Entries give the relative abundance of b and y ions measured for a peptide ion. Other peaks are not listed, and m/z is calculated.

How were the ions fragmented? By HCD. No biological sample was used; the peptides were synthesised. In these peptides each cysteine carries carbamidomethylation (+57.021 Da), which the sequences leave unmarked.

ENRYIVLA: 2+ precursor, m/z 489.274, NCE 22
(203.139,380) <y2>
(302.207,40) <y3>
(338.674,40) <b5++>
(388.208,210) <b6++>
(444.751,140) <b7++>
(563.257,20) <b4>
(676.341,190) <b5>
(775.410,999) <b6>
(888.494,90) <b7>

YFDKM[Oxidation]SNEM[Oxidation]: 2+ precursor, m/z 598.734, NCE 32
(166.053,999) <y1>
(295.096,140) <y2>
(311.139,263) <b2>
(409.139,70) <y3>
(426.166,123) <b3>
(451.689,18) <b7++>
(496.171,70) <y4>
(516.211,53) <b8++>
(517.202,88) <y8++>
(554.261,88) <b4>
(643.206,53) <y5>
(701.296,88) <b5>
(771.301,175) <y6>
(788.328,105) <b6>
(886.328,736) <y7>
(902.371,158) <b7>
(1031.414,123) <b8>
(1033.396,263) <y8>

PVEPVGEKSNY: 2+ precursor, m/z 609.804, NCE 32
(182.081,130) <y1>
(197.128,829) <b2>
(296.124,40) <y2>
(326.171,609) <b3>
(423.224,30) <b4>
(447.222,100) <y8++>
(511.251,170) <y4>
(519.267,30) <b10++>
(522.292,40) <b5>
(640.294,30) <y5>
(697.315,360) <y6>
(708.356,40) <b7>
(796.384,80) <y7>
(893.436,999) <y8>
(1022.479,240) <y9>
(1121.547,60) <y10>